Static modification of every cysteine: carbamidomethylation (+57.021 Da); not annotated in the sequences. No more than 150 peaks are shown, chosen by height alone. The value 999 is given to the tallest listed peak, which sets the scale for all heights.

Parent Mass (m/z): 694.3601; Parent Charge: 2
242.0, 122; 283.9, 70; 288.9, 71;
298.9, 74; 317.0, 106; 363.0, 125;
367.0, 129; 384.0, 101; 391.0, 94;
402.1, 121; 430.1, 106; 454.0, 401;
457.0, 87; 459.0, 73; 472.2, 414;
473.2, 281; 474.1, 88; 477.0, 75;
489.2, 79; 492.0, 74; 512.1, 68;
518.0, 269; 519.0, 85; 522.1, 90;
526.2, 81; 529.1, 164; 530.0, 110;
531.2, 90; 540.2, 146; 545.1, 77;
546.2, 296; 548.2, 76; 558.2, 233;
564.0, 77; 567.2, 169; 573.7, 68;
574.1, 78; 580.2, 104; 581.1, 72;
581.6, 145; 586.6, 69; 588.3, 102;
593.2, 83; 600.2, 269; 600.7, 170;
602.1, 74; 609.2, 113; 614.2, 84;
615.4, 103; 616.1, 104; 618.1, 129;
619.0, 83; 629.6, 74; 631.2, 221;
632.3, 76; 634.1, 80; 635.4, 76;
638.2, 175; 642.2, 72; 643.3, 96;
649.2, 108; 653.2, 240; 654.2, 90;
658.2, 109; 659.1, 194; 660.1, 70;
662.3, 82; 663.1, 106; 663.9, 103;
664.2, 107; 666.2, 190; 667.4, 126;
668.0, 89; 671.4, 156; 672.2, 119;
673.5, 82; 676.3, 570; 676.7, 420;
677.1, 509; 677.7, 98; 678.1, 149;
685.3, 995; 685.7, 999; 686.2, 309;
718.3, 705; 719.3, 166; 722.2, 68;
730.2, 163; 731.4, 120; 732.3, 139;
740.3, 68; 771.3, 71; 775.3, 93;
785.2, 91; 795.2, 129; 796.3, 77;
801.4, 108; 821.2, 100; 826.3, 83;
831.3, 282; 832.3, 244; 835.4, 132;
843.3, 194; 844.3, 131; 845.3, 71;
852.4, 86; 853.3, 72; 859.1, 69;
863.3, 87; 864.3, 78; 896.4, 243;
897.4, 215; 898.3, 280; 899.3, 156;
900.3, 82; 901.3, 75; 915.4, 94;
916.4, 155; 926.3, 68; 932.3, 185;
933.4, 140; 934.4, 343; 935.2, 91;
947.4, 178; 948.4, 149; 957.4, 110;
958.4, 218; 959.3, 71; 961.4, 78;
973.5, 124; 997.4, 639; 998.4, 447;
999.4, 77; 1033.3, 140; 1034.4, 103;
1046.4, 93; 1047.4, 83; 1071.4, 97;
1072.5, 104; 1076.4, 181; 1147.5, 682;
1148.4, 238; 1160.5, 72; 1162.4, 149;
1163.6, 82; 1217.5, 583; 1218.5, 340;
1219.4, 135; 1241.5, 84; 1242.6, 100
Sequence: AVGYTTEVLSYGK, 99%
PTMs: none; Calculated monoisotopic mass: 1386.7031 Da; Intensity explained: 22%; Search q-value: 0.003
Peak assignments: 367.0 = y3, 391.0 = b4, 454.0 = y4, 492.0 = b5, 567.2 = y5, 593.2 = b6, 666.2 = y6, 685.3 = prec-H2O^2+, 722.2 = b7, 795.2 = y7, 796.3 = y7 isotope, 821.2 = b8, 896.4 = y8, 916.4 = b9-H2O, 934.4 = b9, 935.2 = b9 isotope, 997.4 = y9, 998.4 = y9 isotope, 1160.5 = y10, 1217.5 = y11, 1218.5 = y11 isotope, 1241.5 = b12

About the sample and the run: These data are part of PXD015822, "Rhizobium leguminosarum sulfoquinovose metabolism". The sample was prepared from Rhizobium cf. leguminosarum. Conditions of this sample: material: whole cell lysate; treatment: sulfoquinovose. enzyme=trypsin. Acquisition details: instrument LTQ Orbitrap Elite, fragmentation CID. The fragment scans are low resolution (about ±0.5 m/z).